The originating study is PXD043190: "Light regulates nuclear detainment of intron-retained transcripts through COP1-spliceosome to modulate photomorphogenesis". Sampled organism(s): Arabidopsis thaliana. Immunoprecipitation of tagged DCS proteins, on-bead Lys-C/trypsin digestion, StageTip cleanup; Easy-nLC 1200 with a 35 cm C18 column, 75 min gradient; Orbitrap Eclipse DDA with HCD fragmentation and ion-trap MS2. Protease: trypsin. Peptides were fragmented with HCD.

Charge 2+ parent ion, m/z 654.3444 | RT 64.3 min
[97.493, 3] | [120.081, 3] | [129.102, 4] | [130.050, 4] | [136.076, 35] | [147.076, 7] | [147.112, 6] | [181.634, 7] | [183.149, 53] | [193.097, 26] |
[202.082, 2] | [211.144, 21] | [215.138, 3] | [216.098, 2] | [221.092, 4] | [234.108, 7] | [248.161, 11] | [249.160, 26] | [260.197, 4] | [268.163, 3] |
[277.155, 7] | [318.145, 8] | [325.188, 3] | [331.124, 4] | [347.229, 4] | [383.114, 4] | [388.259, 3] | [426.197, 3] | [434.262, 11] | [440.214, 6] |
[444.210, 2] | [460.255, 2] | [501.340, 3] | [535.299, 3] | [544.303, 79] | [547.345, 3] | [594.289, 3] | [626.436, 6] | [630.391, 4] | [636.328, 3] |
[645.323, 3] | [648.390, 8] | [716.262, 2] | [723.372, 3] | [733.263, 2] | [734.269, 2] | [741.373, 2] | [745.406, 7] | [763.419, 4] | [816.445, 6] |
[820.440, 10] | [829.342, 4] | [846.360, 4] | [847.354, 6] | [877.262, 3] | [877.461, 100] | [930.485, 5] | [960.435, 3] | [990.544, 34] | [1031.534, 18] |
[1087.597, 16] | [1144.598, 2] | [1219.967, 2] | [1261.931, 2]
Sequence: GYPLGGDTISVTK
How sure: secure, 99%
Alternatives: nothing close
Intensity explained: 72%
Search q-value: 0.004
Measured neutral mass: 1306.674 Da
Assigned peaks:
129.102 y1-H2O
136.076 imm. Y
147.112 y1
183.149 int. PL-CO
193.097 a2
211.144 int. PL
215.138 int. TI
221.092 b2
248.161 y2
268.163 int. PLG
318.145 b3
325.188 int. PLGG
331.124 int. GGDT
347.229 y3
434.262 y4
440.214 int. PLGGD
535.299 y11-H2O 2+
544.303 y11 2+
547.345 y5
648.390 y6
745.406 y7-H2O
763.419 y7
820.440 y8
877.461 y9
990.544 y10
1087.597 y11